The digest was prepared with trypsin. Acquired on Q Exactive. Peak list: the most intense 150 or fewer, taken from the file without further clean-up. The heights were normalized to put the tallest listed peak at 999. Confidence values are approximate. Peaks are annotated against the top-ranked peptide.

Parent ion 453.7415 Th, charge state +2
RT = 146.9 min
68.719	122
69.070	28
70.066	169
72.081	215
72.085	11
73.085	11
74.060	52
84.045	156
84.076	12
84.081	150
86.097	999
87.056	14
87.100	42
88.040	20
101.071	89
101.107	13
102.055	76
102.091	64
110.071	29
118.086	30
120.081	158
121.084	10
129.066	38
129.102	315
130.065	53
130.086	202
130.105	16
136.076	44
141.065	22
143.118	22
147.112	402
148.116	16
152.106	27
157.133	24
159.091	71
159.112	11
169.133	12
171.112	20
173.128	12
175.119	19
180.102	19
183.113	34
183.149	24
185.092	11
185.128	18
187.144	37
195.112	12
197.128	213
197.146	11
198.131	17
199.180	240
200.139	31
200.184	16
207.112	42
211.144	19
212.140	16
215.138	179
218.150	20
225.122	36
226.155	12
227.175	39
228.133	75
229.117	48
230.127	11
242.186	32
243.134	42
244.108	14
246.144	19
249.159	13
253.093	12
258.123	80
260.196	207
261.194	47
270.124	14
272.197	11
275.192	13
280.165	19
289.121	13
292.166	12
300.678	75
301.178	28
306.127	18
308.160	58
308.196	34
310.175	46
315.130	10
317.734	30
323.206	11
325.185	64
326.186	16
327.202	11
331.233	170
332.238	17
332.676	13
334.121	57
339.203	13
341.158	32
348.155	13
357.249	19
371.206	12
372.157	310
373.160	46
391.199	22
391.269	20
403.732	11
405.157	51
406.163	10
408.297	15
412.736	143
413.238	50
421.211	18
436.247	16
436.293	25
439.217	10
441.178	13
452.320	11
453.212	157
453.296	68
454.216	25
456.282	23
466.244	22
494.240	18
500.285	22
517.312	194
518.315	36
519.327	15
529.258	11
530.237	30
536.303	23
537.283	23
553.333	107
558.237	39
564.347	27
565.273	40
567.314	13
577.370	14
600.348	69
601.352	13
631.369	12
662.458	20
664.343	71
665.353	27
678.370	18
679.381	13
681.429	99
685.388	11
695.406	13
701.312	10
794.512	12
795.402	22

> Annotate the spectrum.
147.112 -> y1, 260.196 -> y2, 331.233 -> y3, 517.312 -> y4, 664.343 -> y5, 332.676 -> y5^2, 243.134 -> b2, 129.102 -> y1-H2O, 130.086 -> y1-NH3, 242.186 -> y2-H2O, 500.285 -> y4-NH3, 600.348 -> y5-CH4SO, 300.678 -> y5-CH4SO^2, 225.122 -> b2-H2O, 372.157 -> b3-H2O, 558.237 -> b4-H2O, 102.055 -> a1, 215.138 -> a2, 157.133 -> AL-CO internal, 185.128 -> AL internal, 230.127 -> WA-CO internal, 258.123 -> WA internal, 306.127 -> M[+15.9949]W-CO internal, 334.121 -> M[+15.9949]W internal, 371.206 -> WAL internal, 405.157 -> M[+15.9949]WA internal, 84.045 -> immonium E-H2O, 84.081 -> immonium K-NH3, 86.097 -> immonium L/I, 101.107 -> immonium K, 159.091 -> immonium W, 87.100 -> immonium L/I isotope, 130.105 -> y1-H2O isotope, 148.116 -> y1 isotope, 301.178 -> y5-CH4SO^2 isotope, 332.238 -> y3 isotope, 373.160 -> b3-H2O isotope, 406.163 -> M[+15.9949]WA internal isotope, 518.315 -> y4 isotope, 601.352 -> y5-CH4SO isotope

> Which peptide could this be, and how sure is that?
ELM[+15.9949]WALK
How sure: 99%
Lower-ranked matches: none found